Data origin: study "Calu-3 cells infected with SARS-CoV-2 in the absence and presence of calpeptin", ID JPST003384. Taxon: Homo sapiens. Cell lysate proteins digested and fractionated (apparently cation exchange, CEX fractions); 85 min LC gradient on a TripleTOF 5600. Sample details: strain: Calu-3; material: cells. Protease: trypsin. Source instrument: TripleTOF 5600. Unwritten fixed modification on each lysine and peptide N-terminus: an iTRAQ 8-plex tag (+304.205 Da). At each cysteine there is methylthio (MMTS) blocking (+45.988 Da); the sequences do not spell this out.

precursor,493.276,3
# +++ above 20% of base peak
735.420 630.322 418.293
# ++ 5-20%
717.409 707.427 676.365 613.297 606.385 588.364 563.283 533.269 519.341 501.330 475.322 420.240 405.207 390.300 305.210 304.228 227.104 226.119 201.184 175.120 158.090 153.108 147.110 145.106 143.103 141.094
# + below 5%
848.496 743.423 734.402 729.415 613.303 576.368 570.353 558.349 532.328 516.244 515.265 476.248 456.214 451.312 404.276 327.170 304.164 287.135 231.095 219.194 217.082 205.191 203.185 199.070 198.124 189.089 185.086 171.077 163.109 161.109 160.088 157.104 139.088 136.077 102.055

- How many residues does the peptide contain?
  10 residues.

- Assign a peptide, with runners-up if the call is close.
  ITSEIPQTER
ID confidence: 99%

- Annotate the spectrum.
  y1 = 175.120, y2 = 304.164, y3 = 405.207, y4 = 533.269, y5 = 630.322, b1 = 418.293, b2 = 519.341, b3 = 606.385, b4 = 735.420, b5 = 848.496, y1-NH3 = 158.090, y2-NH3 = 287.135, y4-H2O = 515.265, y4-NH3 = 516.244, y5-NH3 = 613.297, b2-H2O = 501.330, b3-H2O = 588.364, b4-H2O = 717.409, a1 = 390.300, a4 = 707.427, int TS-H2O = 171.077, int TS = 189.089, int PQ-CO = 198.124, int SE-H2O = 199.070, int SE = 217.082, int PQ = 226.119, int PQT = 327.170, immonium E = 102.055

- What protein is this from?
  SAP domain-containing ribonucleoprotein (SARNP, P82979), residues 93 to 102.

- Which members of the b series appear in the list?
  b1, b2, b3, b4 and b5.